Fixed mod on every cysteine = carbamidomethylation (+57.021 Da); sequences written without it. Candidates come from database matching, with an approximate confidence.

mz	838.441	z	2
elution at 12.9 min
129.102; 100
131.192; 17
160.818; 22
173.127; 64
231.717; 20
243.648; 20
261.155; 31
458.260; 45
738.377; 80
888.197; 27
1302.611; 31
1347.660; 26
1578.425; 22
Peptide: TVKESKIEEEELNK
Assignment confidence: high
Cleavages seen: 4 of 13; Taxon: Aspergillus brasiliensis; Measured neutral mass: 1674.867 Da
Interpreted peaks:
129.102; 100 "y1-H2O"
131.192; 17 "unassigned"
160.818; 22 "unassigned"
173.127; 64 "a2"
231.717; 20 "unassigned"
243.648; 20 "unassigned"
261.155; 31 "y2"
458.260; 45 "b4"
738.377; 80 "y12 2+"
888.197; 27 "unassigned"
1302.611; 31 "unassigned"
1347.660; 26 "y11"
1578.425; 22 "unassigned"

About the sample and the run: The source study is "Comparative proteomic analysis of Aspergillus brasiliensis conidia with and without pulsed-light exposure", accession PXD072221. In terms of species, the sample is from Aspergillus brasiliensis CBS 101740. Experimental condition: strain: CBS 101740; material: conidia; treatment: untreated control; dose: 0 J/cm2. Protease used: trypsin. Instrument of acquisition: Q Exactive HF.